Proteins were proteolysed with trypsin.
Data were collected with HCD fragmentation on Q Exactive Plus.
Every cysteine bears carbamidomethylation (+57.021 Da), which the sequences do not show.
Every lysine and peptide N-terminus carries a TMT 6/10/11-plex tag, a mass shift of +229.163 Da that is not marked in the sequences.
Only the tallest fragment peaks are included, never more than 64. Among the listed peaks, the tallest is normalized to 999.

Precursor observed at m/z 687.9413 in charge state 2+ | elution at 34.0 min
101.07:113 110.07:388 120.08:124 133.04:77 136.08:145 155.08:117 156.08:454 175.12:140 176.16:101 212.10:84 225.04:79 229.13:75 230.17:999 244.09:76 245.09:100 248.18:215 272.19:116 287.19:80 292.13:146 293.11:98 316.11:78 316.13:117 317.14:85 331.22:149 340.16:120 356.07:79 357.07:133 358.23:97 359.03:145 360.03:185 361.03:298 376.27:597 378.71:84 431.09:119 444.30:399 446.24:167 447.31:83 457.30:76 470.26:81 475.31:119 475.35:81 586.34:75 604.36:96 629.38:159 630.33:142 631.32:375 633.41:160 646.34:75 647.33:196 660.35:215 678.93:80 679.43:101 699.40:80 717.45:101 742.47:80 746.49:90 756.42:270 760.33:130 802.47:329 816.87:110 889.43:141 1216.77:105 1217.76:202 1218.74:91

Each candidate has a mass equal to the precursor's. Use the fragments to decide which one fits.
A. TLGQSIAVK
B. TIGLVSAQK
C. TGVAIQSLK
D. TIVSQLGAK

A, TLGQSIAVK.

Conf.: 0.85
Not ruled out: TLGQISAVK, probability 0.10
Marked peaks (best match):
376.27	y1
475.35	y2
746.49	y5
331.22	b1
444.30	b2
629.38	b4
678.93	parent-H2O(2+)
101.07	immonium Q
230.17	intact tag
679.43	parent-H2O(2+) iso1